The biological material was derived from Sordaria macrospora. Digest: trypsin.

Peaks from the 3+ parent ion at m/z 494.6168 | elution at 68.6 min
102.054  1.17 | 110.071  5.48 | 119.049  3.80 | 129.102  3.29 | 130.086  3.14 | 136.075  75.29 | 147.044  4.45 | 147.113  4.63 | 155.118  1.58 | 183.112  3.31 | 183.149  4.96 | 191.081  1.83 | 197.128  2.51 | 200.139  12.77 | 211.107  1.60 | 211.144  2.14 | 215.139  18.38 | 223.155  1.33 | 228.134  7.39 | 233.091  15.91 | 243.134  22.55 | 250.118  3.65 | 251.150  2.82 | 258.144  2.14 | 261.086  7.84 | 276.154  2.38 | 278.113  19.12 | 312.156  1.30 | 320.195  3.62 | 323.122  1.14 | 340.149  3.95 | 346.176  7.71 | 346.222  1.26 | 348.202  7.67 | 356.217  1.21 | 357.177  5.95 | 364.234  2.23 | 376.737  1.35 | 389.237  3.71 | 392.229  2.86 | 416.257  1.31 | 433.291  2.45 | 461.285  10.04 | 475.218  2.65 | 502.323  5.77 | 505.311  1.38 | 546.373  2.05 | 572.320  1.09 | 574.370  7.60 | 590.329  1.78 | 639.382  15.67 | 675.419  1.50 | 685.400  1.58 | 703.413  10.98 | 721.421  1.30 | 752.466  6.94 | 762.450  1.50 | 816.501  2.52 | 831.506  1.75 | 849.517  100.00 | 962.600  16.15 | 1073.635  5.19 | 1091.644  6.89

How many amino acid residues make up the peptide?
The peptide has 12 residues.

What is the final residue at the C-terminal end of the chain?
Lysine, written K.

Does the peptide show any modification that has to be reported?
No.

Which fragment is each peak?
147.11 y1 | 276.15 y2 | 389.24 y3 | 502.32 y4 | 639.38 y5 | 320.20 y5^2 | 752.47 y6 | 376.74 y6^2 | 849.52 y7 | 962.60 y8 | 1091.64 y9 | 278.11 b2 | 129.10 y1-18 | 130.09 y1-17 | 258.14 y2-18 | 831.51 y7-18 | 416.26 y7-18^2 | 1073.64 y9-18 | 261.09 b2-17 | 250.12 a2 | 183.15 int. IP-28 | 200.14 int. NI-28 | 211.14 int. IP | 215.14 int. IE-28 | 223.16 int. LH-28 | 228.13 int. NI | 243.13 int. IE | 251.15 int. LH | 348.20 int. PLH | 356.22 int. IEI | 357.18 int. NIE | 364.23 int. LHI | 461.29 int. IPLH | 574.37 int. PLHIL | 703.41 int. PLHILE | 102.05 imm(E) | 110.07 imm(H) | 136.08 imm(Y)

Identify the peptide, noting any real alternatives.
YNIEIPLHILEK [99%]

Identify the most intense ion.
The peak at m/z 849.517 is the ion y7, which here means the last 7 residues (PLHILEK), charge 1+.